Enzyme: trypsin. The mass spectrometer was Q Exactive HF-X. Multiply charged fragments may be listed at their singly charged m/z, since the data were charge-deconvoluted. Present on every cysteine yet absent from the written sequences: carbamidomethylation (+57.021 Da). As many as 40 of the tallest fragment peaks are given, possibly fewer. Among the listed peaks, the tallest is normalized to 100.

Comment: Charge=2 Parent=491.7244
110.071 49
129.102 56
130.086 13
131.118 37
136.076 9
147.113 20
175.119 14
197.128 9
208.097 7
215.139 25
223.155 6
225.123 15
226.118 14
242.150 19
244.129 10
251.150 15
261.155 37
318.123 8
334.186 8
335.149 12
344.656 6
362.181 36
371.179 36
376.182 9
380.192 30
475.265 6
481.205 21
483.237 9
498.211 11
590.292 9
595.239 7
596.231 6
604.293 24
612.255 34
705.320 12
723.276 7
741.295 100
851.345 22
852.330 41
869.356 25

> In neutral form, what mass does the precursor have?
The value is 981.434 Da, the product of (m/z − 1.00728) and 2.

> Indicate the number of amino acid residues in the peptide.
7 residues in total.

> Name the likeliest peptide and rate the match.
LQENYCR
Confidence: very strong

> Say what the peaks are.
- 136.076: imm. Y
- 175.119: y1
- 225.123: b2-NH3
- 242.150: b2
- 318.123: y2-NH3
- 335.149: y2
- 498.211: y3
- 612.255: y4
- 741.295: y5
- 851.345: y6-H2O
- 852.330: y6-NH3
- 869.356: y6

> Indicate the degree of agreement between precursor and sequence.
With a calculated m/z of 491.7242, the error comes to +0.4 ppm.

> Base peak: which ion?
Peak m/z 741.295 -> y5: the last 5 residues (ENYCR), charge 1+.

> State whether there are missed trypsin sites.
The peptide contains none.